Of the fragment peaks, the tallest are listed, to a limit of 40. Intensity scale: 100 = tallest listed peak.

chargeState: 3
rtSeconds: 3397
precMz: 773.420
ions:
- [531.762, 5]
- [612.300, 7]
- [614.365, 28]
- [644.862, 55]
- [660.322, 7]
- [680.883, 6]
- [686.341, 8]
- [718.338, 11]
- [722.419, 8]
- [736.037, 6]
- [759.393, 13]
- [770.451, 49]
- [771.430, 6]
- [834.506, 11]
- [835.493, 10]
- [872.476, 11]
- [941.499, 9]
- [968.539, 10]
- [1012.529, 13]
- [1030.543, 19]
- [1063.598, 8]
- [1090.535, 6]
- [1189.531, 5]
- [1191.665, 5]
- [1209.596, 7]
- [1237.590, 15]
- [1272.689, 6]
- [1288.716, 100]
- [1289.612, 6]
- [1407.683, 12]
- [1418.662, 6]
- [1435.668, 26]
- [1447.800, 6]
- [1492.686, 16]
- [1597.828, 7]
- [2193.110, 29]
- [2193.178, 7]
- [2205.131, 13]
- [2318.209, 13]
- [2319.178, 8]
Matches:
  SDTEKVVISAPQDIIN(deam)YVVVK, 75%
  SDTEKVVISAPQ(deam)DIINYVVVK, 5%
Positional isomers that this scan does not fully resolve.
Peak labels (first sequence): y11^2 644.862 | b6 660.322 | b7 759.393 | y14-H2O^2 771.430 | y7 835.493 | b8 872.476 | b9-H2O 941.499 | b10-H2O 1012.529 | b10 1030.543 | y9 1063.598 | y10 1191.665 | y11 1288.716

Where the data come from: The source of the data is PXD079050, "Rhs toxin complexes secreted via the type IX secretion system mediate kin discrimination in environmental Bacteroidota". The sample derives from Chryseobacterium nematophagum. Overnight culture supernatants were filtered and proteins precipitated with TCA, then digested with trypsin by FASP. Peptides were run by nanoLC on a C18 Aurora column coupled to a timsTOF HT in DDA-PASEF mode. Recorded for this sample: material: culture supernatant (secreted proteins); genotype: wild type; time: overnight culture; extract: TCA precipitation. Protein cleavage by trypsin. Acquired on timsTOF HT.